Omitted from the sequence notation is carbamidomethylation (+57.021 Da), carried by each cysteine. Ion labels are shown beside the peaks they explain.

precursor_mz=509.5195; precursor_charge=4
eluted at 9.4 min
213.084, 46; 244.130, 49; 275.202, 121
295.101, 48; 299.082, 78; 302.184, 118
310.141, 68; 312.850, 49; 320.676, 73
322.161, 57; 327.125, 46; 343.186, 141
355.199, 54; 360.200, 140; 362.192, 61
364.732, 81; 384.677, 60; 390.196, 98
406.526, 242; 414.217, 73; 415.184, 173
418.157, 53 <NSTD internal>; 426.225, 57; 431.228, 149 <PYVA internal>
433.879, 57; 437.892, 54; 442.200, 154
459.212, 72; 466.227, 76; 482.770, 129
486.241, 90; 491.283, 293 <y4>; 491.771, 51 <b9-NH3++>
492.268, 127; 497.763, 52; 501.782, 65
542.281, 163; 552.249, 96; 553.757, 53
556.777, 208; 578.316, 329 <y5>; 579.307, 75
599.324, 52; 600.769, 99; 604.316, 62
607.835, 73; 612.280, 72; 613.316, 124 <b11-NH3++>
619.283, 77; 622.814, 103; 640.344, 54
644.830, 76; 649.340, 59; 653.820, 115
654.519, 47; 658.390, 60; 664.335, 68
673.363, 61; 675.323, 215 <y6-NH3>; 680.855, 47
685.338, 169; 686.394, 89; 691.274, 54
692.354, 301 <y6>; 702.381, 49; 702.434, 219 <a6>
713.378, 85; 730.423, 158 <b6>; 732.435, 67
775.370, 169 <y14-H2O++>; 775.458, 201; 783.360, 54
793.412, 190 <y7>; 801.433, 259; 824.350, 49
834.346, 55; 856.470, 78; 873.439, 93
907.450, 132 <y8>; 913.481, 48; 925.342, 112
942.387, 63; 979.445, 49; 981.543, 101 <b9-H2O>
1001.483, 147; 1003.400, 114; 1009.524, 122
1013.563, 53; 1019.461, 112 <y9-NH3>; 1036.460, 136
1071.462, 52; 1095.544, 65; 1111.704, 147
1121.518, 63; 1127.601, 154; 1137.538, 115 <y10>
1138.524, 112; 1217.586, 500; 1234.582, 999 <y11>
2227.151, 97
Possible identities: {"KNKPYVAPTENTNSTDKK": "90%"}
Mods: none | Elemental formula: C87H143N25O31 | Protein: Phospholipid/cholesterol/gamma-HCH transport system substrate-binding protein (SAMN05444388_10254, A0A1M5IDS1) | Protein positions: 304-321 | Organism: Flavobacterium johnsoniae | Residues the ladder does not order: K1-V6, T9-E10, T15-K18

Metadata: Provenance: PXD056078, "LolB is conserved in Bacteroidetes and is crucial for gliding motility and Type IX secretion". The analysed material came from Flavobacterium johnsoniae. The proteins had been digested by trypsin. Instrument used: timsTOF Pro.